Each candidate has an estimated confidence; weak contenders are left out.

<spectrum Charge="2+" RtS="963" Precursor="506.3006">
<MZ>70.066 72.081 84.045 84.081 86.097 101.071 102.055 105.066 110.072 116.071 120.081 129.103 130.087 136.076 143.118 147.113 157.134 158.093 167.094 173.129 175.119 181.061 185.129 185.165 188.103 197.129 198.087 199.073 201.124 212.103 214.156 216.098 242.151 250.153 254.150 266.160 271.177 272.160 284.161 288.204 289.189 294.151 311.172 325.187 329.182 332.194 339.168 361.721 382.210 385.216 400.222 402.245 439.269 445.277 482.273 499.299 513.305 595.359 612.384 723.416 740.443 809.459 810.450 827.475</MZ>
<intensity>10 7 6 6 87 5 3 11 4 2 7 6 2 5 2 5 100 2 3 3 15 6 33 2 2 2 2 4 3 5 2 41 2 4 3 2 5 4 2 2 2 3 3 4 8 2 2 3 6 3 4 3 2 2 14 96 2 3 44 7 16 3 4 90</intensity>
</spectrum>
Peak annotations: y1 +R 175.119 | y2 +L 288.204 | y3 +N 402.245 | y4 +P 499.299 | y4^2+ 250.153 | y5 +L 612.384 | y6 +Q 740.443 | y7 +S 827.475 | b2 +AI 185.129 | b3 +S 272.160 | b4 +Q 400.222 | b5 +L 513.305 | y1-NH3 158.093 | y2-NH3 271.177 | y3-NH3 385.216 | y4-NH3 482.273 | y5-NH3 595.359 | y6-NH3 723.416 | y7-H2O 809.459 | y7-NH3 810.450 | b3-H2O 254.150 | b4-H2O 382.210 | a2 157.134 | int(IS-CO) 173.129 | int(SQ-CO) 188.103 | int(SQ-H2O) 198.087 | int(IS) 201.124 | int(PN) 212.103 | int(QL-CO) 214.156 | int(SQ) 216.098 | int(QL) 242.151 | int(ISQ-H2O) 311.172 | int(LPN) 325.187 | int(ISQ) 329.182 | Imm-P 70.066 | Imm-Q-NH3 84.045 | Imm-L/I 86.097 | Imm-Q 101.071
Putative IDs:
1. AISQLPNLR | secure, 99%
Precursor error: -0.6 ppm | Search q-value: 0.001 | Observed mass: 1010.587 Da | Residues the ladder does not order: A1-I2

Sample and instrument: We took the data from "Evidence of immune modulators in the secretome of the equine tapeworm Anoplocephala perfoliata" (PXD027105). Sample details: organism: Anoplocephala perfoliata; material: excretory-secretory products (culture supernatant of adult worms); medium: supplemented DMEM; time: 5 h in vitro maintenance. The protease here was trypsin. The mass spectrometer used for acquisition was Q Exactive HF.